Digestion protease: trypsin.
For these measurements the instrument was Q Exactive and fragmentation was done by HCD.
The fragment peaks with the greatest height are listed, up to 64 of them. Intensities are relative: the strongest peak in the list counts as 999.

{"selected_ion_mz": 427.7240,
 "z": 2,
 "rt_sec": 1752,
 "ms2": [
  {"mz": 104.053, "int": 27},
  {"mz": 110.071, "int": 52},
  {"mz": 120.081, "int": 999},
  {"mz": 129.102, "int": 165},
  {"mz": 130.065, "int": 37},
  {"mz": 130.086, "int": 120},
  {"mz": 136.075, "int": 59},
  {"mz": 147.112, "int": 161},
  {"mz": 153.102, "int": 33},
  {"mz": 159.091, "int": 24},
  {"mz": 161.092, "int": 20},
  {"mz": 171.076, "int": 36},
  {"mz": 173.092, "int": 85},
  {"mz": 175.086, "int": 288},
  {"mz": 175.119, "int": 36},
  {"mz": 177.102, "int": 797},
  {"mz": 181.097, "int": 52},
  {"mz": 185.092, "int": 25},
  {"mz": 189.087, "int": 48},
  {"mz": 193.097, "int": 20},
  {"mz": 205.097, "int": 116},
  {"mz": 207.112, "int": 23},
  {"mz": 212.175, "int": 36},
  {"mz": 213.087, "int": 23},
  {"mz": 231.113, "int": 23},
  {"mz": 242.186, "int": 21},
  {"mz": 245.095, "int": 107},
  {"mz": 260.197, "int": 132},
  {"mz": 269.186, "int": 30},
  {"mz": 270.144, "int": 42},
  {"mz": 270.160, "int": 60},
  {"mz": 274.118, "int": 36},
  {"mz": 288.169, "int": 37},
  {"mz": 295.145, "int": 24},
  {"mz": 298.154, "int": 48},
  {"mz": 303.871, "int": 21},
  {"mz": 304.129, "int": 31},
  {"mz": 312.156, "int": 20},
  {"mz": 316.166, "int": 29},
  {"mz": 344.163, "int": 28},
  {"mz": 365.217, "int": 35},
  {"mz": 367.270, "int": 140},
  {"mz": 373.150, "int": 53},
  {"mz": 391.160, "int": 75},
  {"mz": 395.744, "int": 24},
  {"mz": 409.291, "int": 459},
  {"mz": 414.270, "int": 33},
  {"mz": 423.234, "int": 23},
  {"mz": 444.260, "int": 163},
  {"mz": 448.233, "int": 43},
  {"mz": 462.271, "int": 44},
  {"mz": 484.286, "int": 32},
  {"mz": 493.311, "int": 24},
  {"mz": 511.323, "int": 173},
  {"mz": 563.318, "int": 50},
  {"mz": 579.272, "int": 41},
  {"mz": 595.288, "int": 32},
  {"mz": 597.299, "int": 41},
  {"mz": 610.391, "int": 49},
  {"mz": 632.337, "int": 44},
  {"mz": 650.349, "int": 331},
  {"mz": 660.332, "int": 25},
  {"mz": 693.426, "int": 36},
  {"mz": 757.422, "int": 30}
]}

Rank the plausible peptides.
1. GFSTW(ox)LK - 90%

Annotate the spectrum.
120.081 F immonium, 129.102 y1-18, 130.086 y1-17, 147.112 y1, 159.091 W immonium, 161.092 ST-28 internal, 171.076 ST-18 internal, 177.102 a2, 189.087 ST internal, 205.097 b2, 242.186 y2-18, 260.197 y2, 274.118 b3-18, 288.169 W(ox)L-28 internal, 304.129 TW(ox) internal, 316.166 W(ox)L internal, 373.150 STW(ox)-18 internal, 391.160 STW(ox) internal, 444.260 y3-18, 462.271 y3, 563.318 y4, 632.337 y5-18, 650.349 y5

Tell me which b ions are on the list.
b2.

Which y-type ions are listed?
y1, y2, y3, y4 and y5.

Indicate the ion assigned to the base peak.
The peak at m/z 120.081 is the ion F immonium, which here means the immonium ion of phenylalanine.